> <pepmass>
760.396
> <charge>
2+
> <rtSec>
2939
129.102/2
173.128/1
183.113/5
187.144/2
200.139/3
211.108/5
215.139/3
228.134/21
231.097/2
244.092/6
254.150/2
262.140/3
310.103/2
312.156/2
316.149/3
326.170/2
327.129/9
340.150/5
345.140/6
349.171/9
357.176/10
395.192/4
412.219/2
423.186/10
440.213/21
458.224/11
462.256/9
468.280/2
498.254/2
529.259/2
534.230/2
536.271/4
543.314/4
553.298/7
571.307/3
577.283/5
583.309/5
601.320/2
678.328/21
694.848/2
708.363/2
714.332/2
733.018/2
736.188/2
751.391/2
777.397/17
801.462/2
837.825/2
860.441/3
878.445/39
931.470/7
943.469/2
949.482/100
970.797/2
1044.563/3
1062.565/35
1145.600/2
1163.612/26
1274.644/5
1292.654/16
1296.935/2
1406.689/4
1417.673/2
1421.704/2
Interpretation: LNETIATVTDLSDK [0.99]
Molecular formula: C64H110N16O26; Calculated mass: 1518.7777 Da; Bond coverage: 12 of 13; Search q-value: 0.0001; Source protein: Valine--tRNA ligase (valS, Q931Q1); Location: 611-624; Observed mass: 1518.777 Da
Peak identities:
262.140 → y(2) +DK
349.171 → y(3) +S
462.256 → y(4) +L
577.283 → y(5) +D
678.328 → y(6) +T
777.397 → y(7) +V
878.445 → y(8) +T
949.482 → y(9) +A
1062.565 → y(10) +I
1163.612 → y(11) +T
1292.654 → y(12) +E
1406.689 → y(13) +N
228.134 → b(2) +LN
357.176 → b(3) +E
458.224 → b(4) +T
571.307 → b(5) +I
129.102 → y(1)-H2O
860.441 → y(8)-H2O
931.470 → y(9)-H2O
1044.563 → y(10)-H2O
1145.600 → y(11)-H2O
1274.644 → y(12)-H2O
694.848 → y(13)-H2O^2
211.108 → b(2)-NH3
340.150 → b(3)-NH3
440.213 → b(4)-H2O
553.298 → b(5)-H2O
200.139 → a(2)
543.314 → a(5)
751.391 → parent-H2O^2
187.144 → internal TI-CO
215.139 → internal TI
231.097 → internal ET
244.092 → internal NE
316.149 → internal VTD
327.129 → internal NET-H2O
345.140 → internal NET

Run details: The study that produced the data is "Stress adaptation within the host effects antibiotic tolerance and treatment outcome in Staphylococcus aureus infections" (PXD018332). Species of origin: Staphylococcus aureus. Recorded for this sample: extract: insoluble protein fraction, trypsin digest. Digestion was done with trypsin. Instrument used: Q Exactive.